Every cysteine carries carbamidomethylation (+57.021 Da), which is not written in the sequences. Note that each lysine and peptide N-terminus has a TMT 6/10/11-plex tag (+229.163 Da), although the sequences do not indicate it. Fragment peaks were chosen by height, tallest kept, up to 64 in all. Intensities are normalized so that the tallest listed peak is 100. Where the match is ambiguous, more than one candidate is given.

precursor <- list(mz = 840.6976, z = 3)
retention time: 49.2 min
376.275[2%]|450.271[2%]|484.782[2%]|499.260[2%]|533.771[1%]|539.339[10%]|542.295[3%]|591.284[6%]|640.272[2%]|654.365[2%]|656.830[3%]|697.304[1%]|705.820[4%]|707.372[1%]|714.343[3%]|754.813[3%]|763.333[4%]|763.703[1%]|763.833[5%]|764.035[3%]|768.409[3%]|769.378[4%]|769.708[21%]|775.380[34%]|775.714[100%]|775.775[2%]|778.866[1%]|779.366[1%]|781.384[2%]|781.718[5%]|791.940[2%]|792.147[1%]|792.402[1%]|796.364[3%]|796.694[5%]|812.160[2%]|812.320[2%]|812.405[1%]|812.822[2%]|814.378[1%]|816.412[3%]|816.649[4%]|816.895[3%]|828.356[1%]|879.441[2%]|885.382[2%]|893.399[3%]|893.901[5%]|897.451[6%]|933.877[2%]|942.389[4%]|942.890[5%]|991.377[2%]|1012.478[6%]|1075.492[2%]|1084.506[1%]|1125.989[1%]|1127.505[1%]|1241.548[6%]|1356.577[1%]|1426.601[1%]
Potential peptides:
1. S[+79.9663]KNES[+79.9663]DNDDENDYK (prob. 0.99)
Modifications: phosphorylation on S1 and phosphorylation on S5; Monoisotopic mass: 2519.0711 Da; Error: -0.0 ppm; Backbone bonds with an ion: 10 of 13; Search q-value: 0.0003; Residues whose order the peaks leave open: S1-E4
Peaks accounted for: 376.275 -> y1, 450.271 -> b4-H3PO4 2+, 499.260 -> b4 2+, 533.771 -> b5-H3PO4 2+, 539.339 -> y2, 591.284 -> b6-H3PO4 2+, 640.272 -> b6 2+, 654.365 -> y3, 705.820 -> b8-H3PO4 2+, 754.813 -> b8 2+, 763.333 -> b9-H3PO4 2+, 763.833 -> b9-H3PO4 2+ isotope, 768.409 -> y4, 812.320 -> b9 2+, 812.822 -> b9 2+ isotope, 879.441 -> y5-H2O, 897.451 -> y5, 942.389 -> b12-H3PO4 2+, 942.890 -> b12-H3PO4 2+ isotope, 991.377 -> b12 2+, 1012.478 -> y6, 1127.505 -> y7, 1241.548 -> y8, 1356.577 -> y9

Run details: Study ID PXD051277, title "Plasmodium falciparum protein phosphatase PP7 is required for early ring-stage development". Source species: Plasmodium falciparum 3D7. Digest: trypsin. Spectra were acquired by CID fragmentation; the instrument was Orbitrap Eclipse.